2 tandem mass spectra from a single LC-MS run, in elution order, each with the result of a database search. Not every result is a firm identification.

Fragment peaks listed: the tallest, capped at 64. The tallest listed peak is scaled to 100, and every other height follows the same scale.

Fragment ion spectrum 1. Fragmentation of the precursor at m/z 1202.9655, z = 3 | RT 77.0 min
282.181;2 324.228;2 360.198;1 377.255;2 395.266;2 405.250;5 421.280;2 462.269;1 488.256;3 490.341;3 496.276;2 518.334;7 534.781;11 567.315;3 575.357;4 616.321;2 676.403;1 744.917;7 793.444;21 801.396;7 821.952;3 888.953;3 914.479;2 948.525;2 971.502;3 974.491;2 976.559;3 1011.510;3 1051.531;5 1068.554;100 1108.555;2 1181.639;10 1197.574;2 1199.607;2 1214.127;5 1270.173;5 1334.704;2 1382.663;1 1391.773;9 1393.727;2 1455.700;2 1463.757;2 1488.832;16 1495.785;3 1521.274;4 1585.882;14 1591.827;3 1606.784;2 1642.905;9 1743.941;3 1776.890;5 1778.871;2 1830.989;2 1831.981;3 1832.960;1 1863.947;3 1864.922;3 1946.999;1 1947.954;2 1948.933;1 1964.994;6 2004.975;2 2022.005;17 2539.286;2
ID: APLLGDGPR[Dimethyl]APFNQEGQSTGPPPLIPGLGQQGAQGR
Probability correct: 80%
Runners-up: -
Peaks accounted for: 282.181 -> b3; 324.228 -> int(PLL); 360.198 -> y3; 377.255 -> b4-H2O; 395.266 -> b4; 405.250 -> int(PPPL); 421.280 -> int(PPLI); 488.256 -> y5; 496.276 -> int(PLLGD); 518.334 -> int(PPPLI); 534.781 -> y11^2; 567.315 -> b6; 575.357 -> int(PPLIPG); 616.321 -> y6; 744.917 -> y15^2; 793.444 -> y16^2; 801.396 -> y8; 821.952 -> y17^2; 888.953 -> b17^2; 914.479 -> y9; 971.502 -> y10; 974.491 -> b19-NH3^2; 976.559 -> b10; 1011.510 -> b20^2; 1051.531 -> y11-NH3; 1068.554 -> y11; 1108.555 -> b22^2; 1181.639 -> y12; 1270.173 -> b25^2; 1334.704 -> b13; 1391.773 -> y14; 1488.832 -> y15; 1585.882 -> y16; 1591.827 -> b15; 1642.905 -> y17; 1743.941 -> y18; 1776.890 -> b17; 1830.989 -> y19; 1831.981 -> y19 isotope; 1863.947 -> b18; 1946.999 -> b19-H2O; 1947.954 -> b19-NH3; 1964.994 -> b19; 2004.975 -> b20-NH3; 2022.005 -> b20

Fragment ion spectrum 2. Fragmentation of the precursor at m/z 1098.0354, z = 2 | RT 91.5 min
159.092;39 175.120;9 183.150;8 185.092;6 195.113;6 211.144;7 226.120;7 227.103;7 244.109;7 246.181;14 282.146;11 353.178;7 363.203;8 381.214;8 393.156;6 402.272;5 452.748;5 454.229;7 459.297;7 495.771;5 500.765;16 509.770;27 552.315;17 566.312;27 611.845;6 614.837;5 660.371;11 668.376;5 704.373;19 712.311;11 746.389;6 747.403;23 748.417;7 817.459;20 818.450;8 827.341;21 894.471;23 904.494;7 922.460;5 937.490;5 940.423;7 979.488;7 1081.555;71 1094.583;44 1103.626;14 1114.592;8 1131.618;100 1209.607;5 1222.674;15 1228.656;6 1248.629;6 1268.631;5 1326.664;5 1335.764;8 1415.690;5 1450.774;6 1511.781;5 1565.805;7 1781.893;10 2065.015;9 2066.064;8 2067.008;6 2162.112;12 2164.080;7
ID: EPADPATKGRVSSFSMPSSSR via the M+1 peak
Probability correct: 60%
Runners-up: -
Peaks accounted for: 175.120 -> y1; 227.103 -> b2; 1209.607 -> b12; 1781.893 -> y17; 2065.015 -> y20

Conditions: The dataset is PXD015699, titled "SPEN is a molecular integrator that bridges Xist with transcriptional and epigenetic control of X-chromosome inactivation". Organism of origin: Mus musculus. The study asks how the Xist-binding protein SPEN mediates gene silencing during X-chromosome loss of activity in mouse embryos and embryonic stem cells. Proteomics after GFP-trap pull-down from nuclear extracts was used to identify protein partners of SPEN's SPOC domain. Recorded for this sample: material: nuclear extract; extract: GFP-trap immunoprecipitate. The digestion used trypsin. Instrument: Q Exactive HF-X, HCD.